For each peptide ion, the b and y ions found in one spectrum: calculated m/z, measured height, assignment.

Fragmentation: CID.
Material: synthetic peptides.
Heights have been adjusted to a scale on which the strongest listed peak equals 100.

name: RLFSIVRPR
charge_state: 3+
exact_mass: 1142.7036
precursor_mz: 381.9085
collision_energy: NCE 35
peak_mz: [175.1190,209.1341,214.6400,252.6501,264.1743,270.1924,272.1717,309.1921,320.7163,358.7263,364.2323,417.2609,428.2728,436.7769,437.7665,485.3033,494.3085,504.2929,527.3412,617.3770,640.4253,716.4454,727.4573,874.5258,987.6098]
intensity: [19,1,2,9,6,6,37,2,7,3,12,13,15,25,55,23,100,58,9,28,1,4,3,3,1]
ann: ["y1","b3++","y3++","b4++","y4++","b2","y2","b5++","y5++","b6++","y6++","b3","y3","b7++","y7++","b8++","y8++","b4","y4","b5","y5","b6","y6","y7","y8"]

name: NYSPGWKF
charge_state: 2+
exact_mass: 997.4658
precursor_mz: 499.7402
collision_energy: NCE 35
peak_mz: [166.0863,269.1446,278.1135,294.1812,317.6710,361.1870,365.1456,417.2007,442.7187,462.1983,480.2605,519.2198,537.2820,634.3348,705.2991,721.3668,833.3940,884.4301]
intensity: [7,1,59,11,5,3,20,24,6,2,1,1,2,61,13,100,10,1]
ann: ["y1","y4++","b2","y2","y5++","y6++","b3","b7++","y7++","b4","y3","b5","y4","y5","b6","y6","b7","y7"]

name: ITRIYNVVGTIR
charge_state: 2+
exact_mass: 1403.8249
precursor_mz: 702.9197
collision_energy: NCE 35
peak_mz: [215.1390,288.2030,371.2401,381.2189,389.2507,446.2722,461.2613,480.2873,484.3242,508.7980,545.3406,559.3218,595.8538,644.4090,646.3777,647.3875,758.4519,761.4304,860.4988,921.5153,959.5673,1016.5887,1034.5994,1117.6365,1190.7004,1230.7205]
intensity: [6,8,30,2,12,36,2,2,9,3,39,4,23,23,24,10,36,17,28,90,50,20,100,25,1,41]
ann: ["b2","y2","b3","b6++","y3","y4","y8++","b8++","b4","b9++","y5","b10++","y10++","y6","y11++","b5","y7","b6","b7","y8","b8","b9","y9","b10","y10","b11"]

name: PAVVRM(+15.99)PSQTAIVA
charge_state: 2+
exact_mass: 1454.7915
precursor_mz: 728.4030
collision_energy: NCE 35
peak_mz: [268.1656,302.2074,367.2340,373.2445,384.2153,474.2922,491.7606,523.3351,542.2844,577.8030,602.3508,634.3450,644.3581,670.3705,679.8766,683.8792,689.3828,767.4233,786.4356,854.4553,933.4710,982.5139,1083.5615,1089.5721,1154.5986,1188.6405,1267.6827,1287.7090,1358.7461,1366.7511]
intensity: [2,1,1,1,3,1,2,3,6,52,4,100,1,8,2,44,1,1,1,1,1,4,2,1,5,1,2,1,1,1]
ann: ["b3","y3","b4","y4","b7++","y5","b9++","b5","b10++","b11++","y6","b12++","y12++","b6","y13++","b13++","y7","b7","y8","b8","y9","b9","b10","y10","b11","y11","b12","y12","y13","b13"]

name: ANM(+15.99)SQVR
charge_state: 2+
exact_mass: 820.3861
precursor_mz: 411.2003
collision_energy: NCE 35
peak_mz: [175.1190,186.0873,245.1426,274.1874,318.6603,333.1227,375.6818,402.2459,420.1548,489.2780,548.2133,636.3134,647.2817,750.3563]
intensity: [19,9,1,15,19,16,22,100,3,31,5,30,9,1]
ann: ["y1","b2","y4++","y2","y5++","b3","y6++","y3","b4","y4","b5","y5","b6","y6"]

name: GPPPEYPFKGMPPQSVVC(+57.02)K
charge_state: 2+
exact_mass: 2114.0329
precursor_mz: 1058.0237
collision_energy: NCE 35
peak_mz: [307.1435,349.1870,406.2119,478.2296,505.2803,507.2582,523.2621,535.7689,551.7728,592.3123,601.2892,641.2930,649.8156,689.3545,698.3419,720.3709,738.3457,762.3712,805.8872,817.4236,819.4125,855.4214,885.4141,904.9556,914.4764,932.4602,980.9866,984.9709,1013.5091,1045.5168,1070.5305,1102.5383,1201.5710,1230.6333,1298.6238,1377.7018,1395.6765,1474.7545,1523.7351,1610.7672,1637.8179,1709.8356,1766.8605,1808.9041,1863.9132,1960.9659,1968.9347]
intensity: [2,1,6,5,3,1,1,1,1,3,3,16,1,1,1,1,2,4,5,10,10,7,5,11,95,4,100,21,33,7,4,29,88,7,5,5,1,60,7,5,14,16,1,14,15,7,1]
ann: ["y2","b4","y3","b5","y4","b9++","y9++","b10++","y10++","y5","b11++","b6","b12++","y12++","b13++","y6","b7","b14++","b15++","y7","y14++","b16++","b8","b17++","y8","y16++","y17++","b18++","b9","y9","b10","y10","b11","y11","b12","y12","b13","y13","b14","b15","y14","b16","y15","b17","y16","y17","b18"]

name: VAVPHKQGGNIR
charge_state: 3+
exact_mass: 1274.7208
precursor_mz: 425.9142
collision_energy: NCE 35
peak_mz: [171.1128,175.1190,230.1373,270.1812,288.2030,316.6976,322.6774,367.2340,380.7269,386.7249,402.2459,409.2376,455.2543,459.2674,494.7698,503.7807,504.2929,516.2889,551.3118,553.3149,588.8334,632.3879,644.3475,760.4464,772.4424,909.5013,1006.5541]
intensity: [10,1,1,5,1,1,1,1,1,5,1,1,7,1,2,100,100,5,1,23,25,1,2,1,1,1,1]
ann: ["b2","y1","y4++","b3","y2","b6++","y6++","b4","b7++","y7++","y3","b8++","y8++","y4","b10++","y9++","b5","y5","b11++","y10++","y11++","b6","y6","b7","y7","y8","y9"]

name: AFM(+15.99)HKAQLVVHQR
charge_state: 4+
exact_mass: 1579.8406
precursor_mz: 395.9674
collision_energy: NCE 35
peak_mz: [147.4170,152.0924,175.1190,180.4398,211.1055,213.4626,219.1128,220.6219,252.1072,270.1561,277.4708,293.8435,303.1775,315.1655,316.1547,317.5225,319.6903,348.1883,351.6732,360.2209,366.1482,376.2323,405.9072,415.7025,426.8974,440.2365,440.2616,454.9189,469.5836,472.2446,475.7802,503.2071,503.9417,521.7787,539.3049,571.3130,608.3571,631.3021,638.3733,639.8424,681.8748,702.3392,703.8717,751.4573,755.4090,830.3978,879.5159,943.4818,950.5530,1042.5503,1141.6187]
intensity: [1,1,3,1,1,1,15,17,1,9,1,1,24,1,4,4,5,3,5,14,5,13,28,2,12,31,31,100,2,7,15,2,48,20,30,9,7,2,5,3,1,1,1,2,1,1,1,1,1,1,1]
ann: ["y3+++","y2++","y1","y4+++","b5+++","y5+++","b2","y3++","b4++","y4++","b7+++","y7+++","y2","b8+++","b5++","y8+++","y5++","b9+++","b6++","y9+++","b3","y6++","y10+++","b7++","b11+++","y3","y7++","y11+++","b12+++","b8++","y8++","b4","y12+++","b9++","y4","b10++","y10++","b5","y5","b11++","y11++","b6","b12++","y6","y12++","b7","y7","b8","y8","b9","b10"]

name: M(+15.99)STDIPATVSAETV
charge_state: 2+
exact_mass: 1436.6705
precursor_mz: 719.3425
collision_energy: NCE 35
peak_mz: [219.1339,235.0747,336.1224,348.1765,419.2137,451.1493,506.2457,564.2334,605.3141,661.2861,706.3618,732.3232,777.3989,833.3710,874.4517,932.4393,987.5357,1019.4714,1090.5085,1102.5626,1203.6104,1219.5511,1290.6423]
intensity: [1,1,2,1,2,3,27,59,7,14,3,1,1,5,100,43,2,3,1,1,1,3,1]
ann: ["y2","b2","b3","y3","y4","b4","y5","b5","y6","b6","y7","b7","y8","b8","y9","b9","y10","b10","b11","y11","y12","b12","y13"]

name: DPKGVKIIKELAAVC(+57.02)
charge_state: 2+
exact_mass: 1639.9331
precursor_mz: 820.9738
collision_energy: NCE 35
peak_mz: [278.1169,341.1819,349.1540,398.2034,420.1911,426.2711,452.2520,490.3186,497.2718,533.2752,554.8398,572.8416,611.3819,622.3758,625.3668,646.9005,650.8865,662.3178,682.4190,714.9340,731.9532,738.4509,763.4604,790.4128,851.5349,903.4968,979.6299,1016.5809,1108.6725,1144.6759,1221.7566,1243.7443,1292.7937,1300.7657,1363.8308,1428.8607,1462.8992]
intensity: [1,1,1,1,1,1,1,1,2,1,1,1,1,1,14,2,1,1,6,7,16,1,100,3,2,2,1,2,1,2,2,1,2,3,1,1,1]
ann: ["y2","b3","y3","b4","y4","b8++","y8++","b9++","b5","y5","b10++","y10++","b11++","y11++","b6","b12++","y12++","y6","b13++","y13++","b14++","b7","y14++","y7","b8","y8","b9","y9","b10","y10","b11","y11","b12","y12","b13","y13","b14"]

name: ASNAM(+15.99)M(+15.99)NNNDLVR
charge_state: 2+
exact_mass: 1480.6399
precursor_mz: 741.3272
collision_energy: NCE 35
peak_mz: [273.1194,274.1874,344.1565,387.2714,491.1919,496.2349,502.2984,569.7526,605.2712,616.3413,638.2272,662.2927,705.8087,730.3842,752.2702,844.4272,866.3131,980.3560,991.4626,1095.3829,1138.4979,1208.4670,1209.5350,1307.5355,1323.5780]
intensity: [6,23,14,45,16,3,38,29,34,30,13,100,30,31,8,57,14,14,60,25,62,10,31,37,1]
ann: ["b3","y2","b4","y3","b5","y8++","y4","y9++","y10++","y5","b6","y11++","y12++","y6","b7","y7","b8","b9","y8","b10","y9","b11","y10","b12","y11"]

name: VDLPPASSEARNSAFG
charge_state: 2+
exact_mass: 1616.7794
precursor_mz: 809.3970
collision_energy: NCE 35
peak_mz: [294.1448,328.1867,381.1768,425.2395,426.2039,495.2198,513.2360,522.2922,562.2908,593.3293,597.2809,619.3122,645.8073,651.3209,662.8282,680.3614,698.3468,702.3493,722.3580,759.8628,767.3934,771.8810,851.4006,896.4360,938.4326,967.4731,1025.4647,1096.5018,1123.5742,1193.5546,1237.6172,1290.6073,1324.6492,1395.6863,1403.6914]
intensity: [1,1,1,1,1,1,1,1,1,2,1,4,100,3,2,5,26,16,5,2,1,32,1,1,3,1,3,1,1,5,1,3,1,2,1]
ann: ["y3","b3","y4","b4","y8++","y5","y10++","b5","b11++","b6","y12++","b12++","y13++","y6","b13++","b7","b14++","y14++","y7","y15++","b8","b15++","y8","b9","y9","b10","y10","y11","b11","y12","b12","y13","b13","b14","y14"]

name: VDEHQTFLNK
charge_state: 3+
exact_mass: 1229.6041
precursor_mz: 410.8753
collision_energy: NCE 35
peak_mz: [131.0815,147.1128,215.1026,241.1057,261.1557,261.1577,305.1350,311.6816,344.1452,355.6588,374.2398,375.7109,429.1931,444.2403,481.2041,485.7351,508.7616,521.3082,542.7565,609.2627,622.3559,710.3104,750.4145,857.3788,887.4734,970.4629]
intensity: [1,2,22,1,25,25,4,1,1,6,15,7,2,12,5,100,60,10,1,1,6,2,3,1,1,1]
ann: ["y2++","y1","b2","b4++","y2","y4++","b5++","y5++","b3","b6++","y3","y6++","b7++","y7++","b4","b8++","y8++","y4","b9++","b5","y5","b6","y6","b7","y7","b8"]

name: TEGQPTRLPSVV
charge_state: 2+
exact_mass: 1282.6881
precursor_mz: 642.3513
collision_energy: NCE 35
peak_mz: [217.1547,231.0975,288.1190,304.1867,386.2398,401.2395,416.1776,434.7662,442.2352,490.7616,498.7955,513.2303,514.3235,527.3062,534.2776,583.8118,591.8275,614.2780,670.4246,770.3792,771.4723,868.5251,883.4632,980.5160,996.5837,1053.6051,1067.5480,1166.6165,1182.6477]
intensity: [2,13,2,1,1,27,28,4,1,6,2,1,12,14,7,100,1,6,6,13,6,91,43,1,1,10,4,1,1]
ann: ["y2","b2","b3","y3","y7++","y4","b4","y8++","b8++","b9++","y9++","b5","y5","y10++","b10++","b11++","y11++","b6","y6","b7","y7","y8","b8","b9","y9","y10","b10","b11","y11"]